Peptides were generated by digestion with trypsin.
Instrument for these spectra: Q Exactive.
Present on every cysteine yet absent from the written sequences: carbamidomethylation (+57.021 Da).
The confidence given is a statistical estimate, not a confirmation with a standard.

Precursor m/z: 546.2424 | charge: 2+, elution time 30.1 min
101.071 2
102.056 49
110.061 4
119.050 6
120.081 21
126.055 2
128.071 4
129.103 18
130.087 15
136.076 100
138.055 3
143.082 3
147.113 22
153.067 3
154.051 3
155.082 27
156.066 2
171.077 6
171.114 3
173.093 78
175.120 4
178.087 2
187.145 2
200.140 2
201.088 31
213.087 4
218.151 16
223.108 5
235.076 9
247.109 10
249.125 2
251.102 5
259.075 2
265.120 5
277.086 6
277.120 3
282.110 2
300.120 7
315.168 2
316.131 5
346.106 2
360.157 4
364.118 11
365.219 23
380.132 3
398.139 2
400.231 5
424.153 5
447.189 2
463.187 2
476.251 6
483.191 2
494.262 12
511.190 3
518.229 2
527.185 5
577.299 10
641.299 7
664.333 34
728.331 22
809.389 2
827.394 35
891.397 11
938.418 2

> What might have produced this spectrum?
AEYSM[Oxidation]EFAK
Confidence: 99%

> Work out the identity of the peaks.
immonium Y (136.08) | a2 (173.09) | immonium E (102.06) | y7-CH4SO (827.39) | y6-CH4SO (664.33) | b2 (201.09) | y3 (365.22) | y6 (728.33) | y1 (147.11) | immonium F (120.08) | y1-H2O (129.10) | y2 (218.15) | y1-NH3 (130.09) | y4 (494.26) | internal-SM[Oxidation]E (364.12) | y7 (891.40) | y5-CH4SO (577.30) | internal-SM[Oxidation] (235.08) | y5 (641.30) | y4-H2O (476.25) | internal-M[Oxidation]E (277.09) | internal-YS-CO (223.11) | internal-YS (251.10) | internal-M[Oxidation]EF (424.15) | internal-EYSM[Oxidation] (527.19) | internal-SM[Oxidation]EF (511.19) | internal-YSM[Oxidation]-H2O (380.13) | internal-EF (277.12) | internal-M[Oxidation]E-H2O (259.08) | y2-H2O (200.14) | internal-EF-CO (249.13) | internal-SM[Oxidation]E-H2O (346.11) | internal-YSM[Oxidation] (398.14)

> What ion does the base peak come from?
Ion immonium Y is the peak at m/z 136.076: the immonium ion of tyrosine.

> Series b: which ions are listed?
b2.